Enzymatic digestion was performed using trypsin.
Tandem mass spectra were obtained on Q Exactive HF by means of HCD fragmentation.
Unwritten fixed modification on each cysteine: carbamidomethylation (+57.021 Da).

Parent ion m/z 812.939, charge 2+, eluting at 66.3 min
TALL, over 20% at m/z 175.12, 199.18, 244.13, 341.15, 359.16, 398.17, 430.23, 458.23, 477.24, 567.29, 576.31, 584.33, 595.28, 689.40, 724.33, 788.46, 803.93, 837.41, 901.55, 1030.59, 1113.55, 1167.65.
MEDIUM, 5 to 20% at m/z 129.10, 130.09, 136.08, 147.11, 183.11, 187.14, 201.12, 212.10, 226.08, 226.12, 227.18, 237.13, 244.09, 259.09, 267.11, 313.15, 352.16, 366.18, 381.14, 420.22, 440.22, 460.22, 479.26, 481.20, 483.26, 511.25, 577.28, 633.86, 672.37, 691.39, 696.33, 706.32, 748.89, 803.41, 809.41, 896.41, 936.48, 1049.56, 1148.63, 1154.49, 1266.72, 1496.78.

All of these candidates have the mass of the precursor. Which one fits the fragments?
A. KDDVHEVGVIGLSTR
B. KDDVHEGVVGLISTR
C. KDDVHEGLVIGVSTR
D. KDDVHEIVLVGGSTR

D. How many b and y ions does each candidate match? 15 for A, 15 for B, 15 for C and 23 for D.

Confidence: almost certain, 99%
Ions assigned:
175.12  y1+
226.12  b2-H2O+
237.13  internal-VH
244.13  b2+
267.11  internal-HE
341.15  b3-H2O+
359.16  b3+
366.18  internal-VHE
420.22  y4+
430.23  a4+
440.22  b4-H2O+
458.23  b4+
460.22  y5-NH3+
477.24  y5+
479.26  internal-VHEI
481.20  internal-DVHE
567.29  a5+
576.31  y6+
584.33  y11++
595.28  b5+
633.86  y12++
672.37  y7-NH3+
689.40  y7+
696.33  a6+
706.32  b6-H2O+
724.33  b6+
748.89  y14++
788.46  y8+
803.93  parent-H2O++
837.41  b7+
901.55  y9+
936.48  b8+
1030.59  y10+
1049.56  b9+
1148.63  b10+
1167.65  y11+
1266.72  y12+
1496.78  y14+